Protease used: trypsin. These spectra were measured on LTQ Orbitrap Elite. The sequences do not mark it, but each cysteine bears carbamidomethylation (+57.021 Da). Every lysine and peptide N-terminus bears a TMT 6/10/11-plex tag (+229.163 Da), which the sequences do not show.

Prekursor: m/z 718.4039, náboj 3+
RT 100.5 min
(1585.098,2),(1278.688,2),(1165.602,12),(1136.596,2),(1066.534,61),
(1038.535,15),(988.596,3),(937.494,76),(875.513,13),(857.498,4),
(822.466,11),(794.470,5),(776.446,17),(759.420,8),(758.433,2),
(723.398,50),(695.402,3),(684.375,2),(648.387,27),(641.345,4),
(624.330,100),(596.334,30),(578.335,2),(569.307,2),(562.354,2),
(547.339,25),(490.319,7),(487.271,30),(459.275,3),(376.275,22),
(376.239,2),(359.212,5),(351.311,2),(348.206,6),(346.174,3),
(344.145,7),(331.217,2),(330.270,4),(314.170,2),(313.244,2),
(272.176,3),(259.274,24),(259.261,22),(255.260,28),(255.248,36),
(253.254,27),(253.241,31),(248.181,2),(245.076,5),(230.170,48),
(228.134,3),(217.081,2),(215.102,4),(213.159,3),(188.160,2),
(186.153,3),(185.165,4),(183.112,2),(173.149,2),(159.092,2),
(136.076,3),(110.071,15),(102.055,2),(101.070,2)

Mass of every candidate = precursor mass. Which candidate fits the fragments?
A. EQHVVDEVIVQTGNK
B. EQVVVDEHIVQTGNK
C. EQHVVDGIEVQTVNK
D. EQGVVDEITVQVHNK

Answer: A

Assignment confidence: 0.99
Annotated peaks: 376.275 = y1, 490.319 = y2, 547.339 = y3, 648.387 = y4, 776.446 = y5, 875.513 = y6, 988.596 = y7, 359.212 = b1, 487.271 = b2, 624.330 = b3, 723.398 = b4, 822.466 = b5, 937.494 = b6, 1066.534 = b7, 1165.602 = b8, 1278.688 = b9, 758.433 = y5-H2O, 759.420 = y5-NH3, 857.498 = y6-H2O, 331.217 = a1, 459.275 = a2, 596.334 = a3, 695.402 = a4, 794.470 = a5, 1038.535 = a7, 185.165 = internal VI-CO, 213.159 = internal VI, 215.102 = internal VD, 217.081 = internal DE-CO, 228.134 = internal VQ, 245.076 = internal DE, 314.170 = internal VVD, 344.145 = internal VDE, 101.070 = imm Q, 102.055 = imm E, 110.071 = imm H, 230.170 = whole tag